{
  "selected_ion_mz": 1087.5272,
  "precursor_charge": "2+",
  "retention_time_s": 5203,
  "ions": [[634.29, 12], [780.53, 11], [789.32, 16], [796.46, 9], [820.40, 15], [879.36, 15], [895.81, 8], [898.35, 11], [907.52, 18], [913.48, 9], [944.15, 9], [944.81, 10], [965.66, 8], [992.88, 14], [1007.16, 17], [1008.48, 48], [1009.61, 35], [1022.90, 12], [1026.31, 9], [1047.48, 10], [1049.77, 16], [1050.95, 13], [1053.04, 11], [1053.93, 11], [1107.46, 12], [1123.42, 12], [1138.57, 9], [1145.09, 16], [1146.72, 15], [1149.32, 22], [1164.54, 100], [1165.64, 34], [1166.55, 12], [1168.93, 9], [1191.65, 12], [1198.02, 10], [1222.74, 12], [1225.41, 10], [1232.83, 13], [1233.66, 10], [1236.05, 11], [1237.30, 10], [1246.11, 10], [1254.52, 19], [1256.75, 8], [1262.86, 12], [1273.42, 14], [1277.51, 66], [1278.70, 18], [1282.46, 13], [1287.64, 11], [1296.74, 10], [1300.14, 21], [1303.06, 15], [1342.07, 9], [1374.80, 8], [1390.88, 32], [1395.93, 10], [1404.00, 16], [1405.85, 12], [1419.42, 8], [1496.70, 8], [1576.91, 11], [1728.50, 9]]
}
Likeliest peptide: TADYFWLIGVTSWGKGC[Carbamidomethyl]GR
Confidence in the match: 99%
Mods: carbamidomethylation on C17; Elemental formula: C100H144N26O27S; Calculated monoisotopic mass: 2173.0415 Da; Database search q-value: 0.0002; Protein: Acrosin (ACR, A0A1D5NYZ9); Position in protein: 254-272; Protein's organism: Gallus gallus; Neutral mass: 2173.040 Da; Order taken from the database: T1-D3, Y4-F5, G14-R19
Ion assignments: 1164.54: y11, 1277.51: y12, 1008.48: y9, 1009.61: y9 M+1, 1165.64: y11 M+1, 1390.88: y13, 907.52: y8, 1278.70: y12 M+1, 820.40: y7, 879.36: b7-H2O, 1107.46: y10, 634.29: y6, 1576.91: y14, 944.15: y16^2+

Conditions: The sample was taken from Gallus gallus. Experimental condition: material: spermatozoa. Digestion: trypsin. Acquired on LTQ Orbitrap Velos. Fragments were measured at unit resolution, so match them within 0.5 m/z.